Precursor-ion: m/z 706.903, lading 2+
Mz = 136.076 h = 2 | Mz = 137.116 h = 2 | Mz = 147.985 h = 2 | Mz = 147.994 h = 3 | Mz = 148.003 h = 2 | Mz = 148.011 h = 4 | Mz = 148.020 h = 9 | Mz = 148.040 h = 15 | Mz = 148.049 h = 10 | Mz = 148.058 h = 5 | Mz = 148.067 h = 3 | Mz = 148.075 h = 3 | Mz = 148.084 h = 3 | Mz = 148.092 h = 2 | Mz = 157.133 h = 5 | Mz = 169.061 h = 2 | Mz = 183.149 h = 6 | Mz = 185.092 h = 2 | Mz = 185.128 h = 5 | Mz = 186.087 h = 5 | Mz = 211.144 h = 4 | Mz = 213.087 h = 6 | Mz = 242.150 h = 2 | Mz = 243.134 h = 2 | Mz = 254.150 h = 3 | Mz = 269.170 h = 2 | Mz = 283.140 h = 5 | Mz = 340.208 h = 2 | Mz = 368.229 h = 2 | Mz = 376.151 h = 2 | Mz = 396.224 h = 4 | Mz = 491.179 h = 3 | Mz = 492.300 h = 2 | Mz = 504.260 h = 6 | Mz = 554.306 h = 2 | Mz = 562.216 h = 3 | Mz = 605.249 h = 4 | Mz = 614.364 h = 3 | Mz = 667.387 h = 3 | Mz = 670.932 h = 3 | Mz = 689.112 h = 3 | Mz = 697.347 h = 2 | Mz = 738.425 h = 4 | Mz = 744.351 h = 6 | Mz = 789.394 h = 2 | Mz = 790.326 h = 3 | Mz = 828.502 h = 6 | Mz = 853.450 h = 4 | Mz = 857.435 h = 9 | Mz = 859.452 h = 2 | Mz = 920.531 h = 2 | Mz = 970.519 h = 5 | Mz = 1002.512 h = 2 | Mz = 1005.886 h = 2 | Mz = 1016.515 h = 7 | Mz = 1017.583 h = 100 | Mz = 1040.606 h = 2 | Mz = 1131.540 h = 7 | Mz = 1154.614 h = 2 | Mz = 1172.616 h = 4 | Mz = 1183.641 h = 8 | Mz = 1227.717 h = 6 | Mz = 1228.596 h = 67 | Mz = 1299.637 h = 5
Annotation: none made
Proposed sequence: no reliable match

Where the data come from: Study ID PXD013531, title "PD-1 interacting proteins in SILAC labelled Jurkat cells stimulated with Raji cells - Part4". Organism(s): Homo sapiens. The study identifies proteins that interact with PD-1 in Jurkat T cells expressing Twin-Strep-tagged PD-1 after contact with SILAC heavy-labelled Raji B cells, expressing or lacking PD-L1, that present the superantigen SEE. Cells were analysed before stimulation and after 2 min of stimulation, in three independent replicates. Conditions of this sample: strain: Jurkat T cells with heavy-labelled Raji B cells; material: PD-1-OST affinity-purified complexes from cell lysate; extract: Strep-Tactin affinity purification. Digested with trypsin. Source instrument: Orbitrap Fusion Lumos. Note that fragments of known charge are reported as if singly charged.